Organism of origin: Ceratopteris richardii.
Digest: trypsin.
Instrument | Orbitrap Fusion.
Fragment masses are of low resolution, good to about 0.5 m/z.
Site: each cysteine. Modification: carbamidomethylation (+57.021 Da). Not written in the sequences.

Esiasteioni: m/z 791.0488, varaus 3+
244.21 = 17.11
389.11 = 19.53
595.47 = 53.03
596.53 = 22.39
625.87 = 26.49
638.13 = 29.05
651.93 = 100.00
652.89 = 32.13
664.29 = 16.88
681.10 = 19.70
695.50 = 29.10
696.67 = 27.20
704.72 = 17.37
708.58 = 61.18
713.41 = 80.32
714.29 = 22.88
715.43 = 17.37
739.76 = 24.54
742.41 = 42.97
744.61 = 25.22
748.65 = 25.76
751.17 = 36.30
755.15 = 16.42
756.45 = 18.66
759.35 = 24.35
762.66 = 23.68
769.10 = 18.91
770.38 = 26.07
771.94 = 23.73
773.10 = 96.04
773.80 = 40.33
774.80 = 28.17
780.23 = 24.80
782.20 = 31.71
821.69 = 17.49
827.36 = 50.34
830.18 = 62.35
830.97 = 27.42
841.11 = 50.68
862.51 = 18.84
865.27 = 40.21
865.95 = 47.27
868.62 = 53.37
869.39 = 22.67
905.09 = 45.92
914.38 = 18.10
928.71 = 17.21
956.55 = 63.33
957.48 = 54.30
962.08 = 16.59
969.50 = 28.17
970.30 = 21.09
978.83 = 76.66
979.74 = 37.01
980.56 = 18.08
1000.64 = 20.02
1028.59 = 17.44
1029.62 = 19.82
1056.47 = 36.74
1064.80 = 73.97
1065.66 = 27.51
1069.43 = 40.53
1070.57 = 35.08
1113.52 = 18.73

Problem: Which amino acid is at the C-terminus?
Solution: Lysine, K.

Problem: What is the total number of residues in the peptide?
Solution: 20 residues long.

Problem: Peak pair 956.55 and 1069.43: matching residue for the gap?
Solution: That is a gap of 112.88, so it matches leucine or isoleucine (L/I) (residue mass 113.08).

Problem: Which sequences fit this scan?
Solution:
- NLWHLSHEGDILENPENEPK, probability 99%

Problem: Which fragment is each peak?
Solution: b11^2 = 651.93, b13^2 = 773.10, y6 = 713.41, b18^2 = 1064.80, y8 = 956.55, b14^2 = 830.18, b12^2 = 708.58, b10^2 = 595.47, y7 = 827.36, y13^2 = 742.41, y9 = 1069.43, b6 = 751.17, y6 M+1 = 714.29, y2 = 244.21, b5 = 664.29

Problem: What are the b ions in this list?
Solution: b5, b6, b10, b11, b12, b13, b14 and b18.

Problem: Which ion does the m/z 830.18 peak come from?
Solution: The peak at m/z 830.18 is the ion b14^2, which here means the first 14 residues (NLWHLSHEGDILEN), charge 2+.

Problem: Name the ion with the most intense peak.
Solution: The ion b11^2 accounts for m/z 651.93: the first 11 residues (NLWHLSHEGDI), charge 2+.